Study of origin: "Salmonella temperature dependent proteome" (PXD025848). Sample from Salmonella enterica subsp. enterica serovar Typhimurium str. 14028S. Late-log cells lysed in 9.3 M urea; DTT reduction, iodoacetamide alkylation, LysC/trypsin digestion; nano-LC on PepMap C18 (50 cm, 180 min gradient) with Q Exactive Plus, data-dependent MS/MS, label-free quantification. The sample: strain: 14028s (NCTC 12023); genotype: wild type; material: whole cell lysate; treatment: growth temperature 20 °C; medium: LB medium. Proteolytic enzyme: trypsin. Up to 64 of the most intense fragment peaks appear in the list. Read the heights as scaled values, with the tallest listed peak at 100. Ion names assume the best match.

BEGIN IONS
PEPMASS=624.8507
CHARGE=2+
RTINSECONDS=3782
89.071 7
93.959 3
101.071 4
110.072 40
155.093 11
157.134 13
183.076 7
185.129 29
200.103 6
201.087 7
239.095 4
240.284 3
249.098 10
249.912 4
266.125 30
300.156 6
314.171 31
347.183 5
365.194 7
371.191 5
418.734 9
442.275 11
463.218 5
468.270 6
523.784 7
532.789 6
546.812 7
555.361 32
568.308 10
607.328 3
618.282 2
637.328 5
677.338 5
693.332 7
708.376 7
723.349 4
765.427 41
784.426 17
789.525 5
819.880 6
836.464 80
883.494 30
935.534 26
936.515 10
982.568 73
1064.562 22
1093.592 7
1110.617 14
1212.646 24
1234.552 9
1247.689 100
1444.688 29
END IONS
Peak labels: a2 (157.134), b2 (185.129), AEV internal (300.156), b3 (314.171), AEVA internal (371.191), y7++ (418.734), GEYL internal (463.218), y8++ (468.270), y9-H2O++ (523.784), y9++ (532.789), y10++ (568.308), y6 (765.427), y7 (836.464), y8 (935.534)
Peptide candidates:
  LAEVAGEYLRK (prob. 99%)
Modified residues: none; Error: -0.4 ppm; Share of listed intensity explained: 32%; Bonds covered: 5 of 10; Measured neutral mass: 1247.687 Da
Probably mixed in: HQVVNDLPLGR, 2+, precursor 624.35. Ions: b2 (266.125), b3 (365.194), y4 (442.275), y5 (555.361), b6 (693.332), y9 (982.568)